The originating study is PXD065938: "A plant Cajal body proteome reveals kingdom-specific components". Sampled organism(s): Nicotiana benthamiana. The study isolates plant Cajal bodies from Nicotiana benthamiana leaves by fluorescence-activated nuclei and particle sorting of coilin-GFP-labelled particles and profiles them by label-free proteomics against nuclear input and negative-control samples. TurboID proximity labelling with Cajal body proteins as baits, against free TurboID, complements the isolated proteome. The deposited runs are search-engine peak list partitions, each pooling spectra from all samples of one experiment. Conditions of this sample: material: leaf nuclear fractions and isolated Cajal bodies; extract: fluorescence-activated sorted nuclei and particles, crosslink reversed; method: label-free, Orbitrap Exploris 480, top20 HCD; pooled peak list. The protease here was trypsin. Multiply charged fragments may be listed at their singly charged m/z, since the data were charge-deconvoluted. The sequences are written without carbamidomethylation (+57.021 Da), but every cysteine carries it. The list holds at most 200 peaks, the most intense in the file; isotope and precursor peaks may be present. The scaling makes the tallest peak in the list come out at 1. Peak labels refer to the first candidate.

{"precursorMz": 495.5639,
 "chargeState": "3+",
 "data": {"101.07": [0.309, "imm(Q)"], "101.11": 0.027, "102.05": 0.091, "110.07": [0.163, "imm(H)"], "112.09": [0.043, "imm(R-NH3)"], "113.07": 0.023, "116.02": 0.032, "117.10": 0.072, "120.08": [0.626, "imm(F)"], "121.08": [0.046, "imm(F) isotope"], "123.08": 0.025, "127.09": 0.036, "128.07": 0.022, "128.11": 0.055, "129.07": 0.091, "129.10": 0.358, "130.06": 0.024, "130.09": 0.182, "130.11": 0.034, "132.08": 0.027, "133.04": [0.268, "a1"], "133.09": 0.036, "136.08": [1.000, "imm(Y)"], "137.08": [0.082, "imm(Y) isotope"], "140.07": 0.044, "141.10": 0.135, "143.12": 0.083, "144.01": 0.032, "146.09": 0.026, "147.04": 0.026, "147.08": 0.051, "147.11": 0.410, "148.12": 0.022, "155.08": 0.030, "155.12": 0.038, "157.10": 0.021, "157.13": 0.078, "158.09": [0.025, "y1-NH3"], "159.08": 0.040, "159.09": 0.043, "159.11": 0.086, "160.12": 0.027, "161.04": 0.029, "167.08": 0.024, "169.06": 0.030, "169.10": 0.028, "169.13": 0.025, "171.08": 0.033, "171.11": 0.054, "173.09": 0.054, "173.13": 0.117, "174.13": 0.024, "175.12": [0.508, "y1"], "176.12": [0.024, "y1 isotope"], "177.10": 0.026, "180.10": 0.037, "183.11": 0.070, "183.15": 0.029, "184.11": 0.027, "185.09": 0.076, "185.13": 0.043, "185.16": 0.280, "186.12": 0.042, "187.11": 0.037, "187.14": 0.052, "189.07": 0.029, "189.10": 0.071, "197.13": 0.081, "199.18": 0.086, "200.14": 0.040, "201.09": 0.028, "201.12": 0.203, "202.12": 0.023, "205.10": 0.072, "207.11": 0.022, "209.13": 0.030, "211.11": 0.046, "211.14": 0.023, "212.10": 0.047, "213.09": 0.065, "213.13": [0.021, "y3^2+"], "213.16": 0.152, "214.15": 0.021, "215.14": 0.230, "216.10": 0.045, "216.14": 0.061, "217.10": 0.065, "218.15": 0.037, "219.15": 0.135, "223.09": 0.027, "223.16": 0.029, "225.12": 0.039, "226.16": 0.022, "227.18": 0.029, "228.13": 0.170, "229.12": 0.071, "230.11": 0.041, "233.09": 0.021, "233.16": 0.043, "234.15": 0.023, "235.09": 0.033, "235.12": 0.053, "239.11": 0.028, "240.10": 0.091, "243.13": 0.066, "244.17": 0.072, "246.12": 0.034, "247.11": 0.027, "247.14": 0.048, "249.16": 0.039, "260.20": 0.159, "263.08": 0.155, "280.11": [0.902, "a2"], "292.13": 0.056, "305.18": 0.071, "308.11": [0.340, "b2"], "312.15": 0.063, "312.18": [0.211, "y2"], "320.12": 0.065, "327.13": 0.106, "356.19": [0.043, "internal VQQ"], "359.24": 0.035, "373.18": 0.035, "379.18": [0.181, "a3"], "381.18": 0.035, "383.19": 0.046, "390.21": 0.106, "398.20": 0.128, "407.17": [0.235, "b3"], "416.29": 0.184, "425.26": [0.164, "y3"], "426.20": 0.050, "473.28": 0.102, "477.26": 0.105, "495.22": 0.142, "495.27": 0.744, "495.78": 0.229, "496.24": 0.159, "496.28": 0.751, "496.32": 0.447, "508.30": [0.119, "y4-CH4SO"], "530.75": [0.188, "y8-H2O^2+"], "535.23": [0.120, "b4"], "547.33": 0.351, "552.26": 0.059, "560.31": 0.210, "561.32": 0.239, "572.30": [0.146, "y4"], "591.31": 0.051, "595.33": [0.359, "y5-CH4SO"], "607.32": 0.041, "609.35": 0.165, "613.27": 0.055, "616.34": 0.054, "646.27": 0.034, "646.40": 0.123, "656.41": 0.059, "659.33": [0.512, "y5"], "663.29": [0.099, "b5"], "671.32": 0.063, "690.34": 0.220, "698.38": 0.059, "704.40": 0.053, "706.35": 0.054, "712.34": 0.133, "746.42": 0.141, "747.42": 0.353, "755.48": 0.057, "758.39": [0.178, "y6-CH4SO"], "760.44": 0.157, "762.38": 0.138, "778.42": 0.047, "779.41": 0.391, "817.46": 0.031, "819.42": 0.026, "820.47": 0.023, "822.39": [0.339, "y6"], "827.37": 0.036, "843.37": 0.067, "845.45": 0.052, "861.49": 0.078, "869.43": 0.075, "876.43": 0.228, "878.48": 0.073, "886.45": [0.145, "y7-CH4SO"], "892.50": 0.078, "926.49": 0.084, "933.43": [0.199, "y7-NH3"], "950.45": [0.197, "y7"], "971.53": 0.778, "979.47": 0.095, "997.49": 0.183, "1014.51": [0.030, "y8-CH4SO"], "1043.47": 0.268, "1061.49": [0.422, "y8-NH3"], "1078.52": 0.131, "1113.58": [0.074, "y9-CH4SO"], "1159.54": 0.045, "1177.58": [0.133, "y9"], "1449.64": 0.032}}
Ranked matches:
  CFVQQYSM[+15.9949]IHR, secure
Mods: oxidation on M8; Chemical formula: C64H97N19O18S2; Share of listed intensity explained: 35%; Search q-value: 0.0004; Precursor neutral mass: 1483.670 Da